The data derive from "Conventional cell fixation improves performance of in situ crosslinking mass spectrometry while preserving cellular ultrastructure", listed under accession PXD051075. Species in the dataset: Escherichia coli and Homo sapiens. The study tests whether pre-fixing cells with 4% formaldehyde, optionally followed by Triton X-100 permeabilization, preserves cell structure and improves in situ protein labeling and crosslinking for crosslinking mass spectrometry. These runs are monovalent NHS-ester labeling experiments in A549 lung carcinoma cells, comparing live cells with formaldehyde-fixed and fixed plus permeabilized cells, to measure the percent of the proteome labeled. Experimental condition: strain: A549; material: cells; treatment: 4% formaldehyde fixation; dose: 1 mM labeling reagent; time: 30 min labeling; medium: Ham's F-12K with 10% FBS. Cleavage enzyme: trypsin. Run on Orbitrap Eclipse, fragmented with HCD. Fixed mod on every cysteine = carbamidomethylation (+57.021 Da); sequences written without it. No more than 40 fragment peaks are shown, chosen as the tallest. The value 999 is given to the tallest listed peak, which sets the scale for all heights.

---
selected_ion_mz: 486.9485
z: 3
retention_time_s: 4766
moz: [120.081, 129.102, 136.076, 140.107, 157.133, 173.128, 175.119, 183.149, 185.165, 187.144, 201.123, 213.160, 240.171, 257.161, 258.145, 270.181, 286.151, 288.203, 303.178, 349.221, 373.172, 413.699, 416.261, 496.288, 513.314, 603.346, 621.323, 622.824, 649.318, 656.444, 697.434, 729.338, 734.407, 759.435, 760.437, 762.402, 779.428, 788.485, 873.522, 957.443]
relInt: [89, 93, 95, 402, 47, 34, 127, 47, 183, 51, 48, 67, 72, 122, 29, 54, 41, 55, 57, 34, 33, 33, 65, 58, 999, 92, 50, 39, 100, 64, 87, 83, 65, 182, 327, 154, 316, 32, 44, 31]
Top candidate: KEDLYLK[Propionyl]PIQR (fairly high, 90%)
Molecular formula: C67H111N17O19
Theoretical neutral mass: 1457.8242 Da
Error: -0.4 ppm
Share of listed intensity explained: 46%
Cleavages seen: 8 of 10
Protein match: Elongation factor 2 (EEF2, P13639)
Residues: 439-449
Species: Homo sapiens
Precursor neutral mass: 1457.824 Da
Order not fixed by the main ion series: K1-E2, L4-Y5
Assignments: 136.076 [imm. Y]; 175.119 [y1]; 257.161 [y4(2+)]; 258.145 [b2]; 286.151 [y2-NH3]; 303.178 [y2]; 349.221 [y5(2+)]; 373.172 [b3]; 416.261 [y3]; 496.288 [y4-NH3]; 513.314 [y4]; 621.323 [a5]; 649.318 [b5]; 697.434 [y5]; 734.407 [a6]; 762.402 [b6]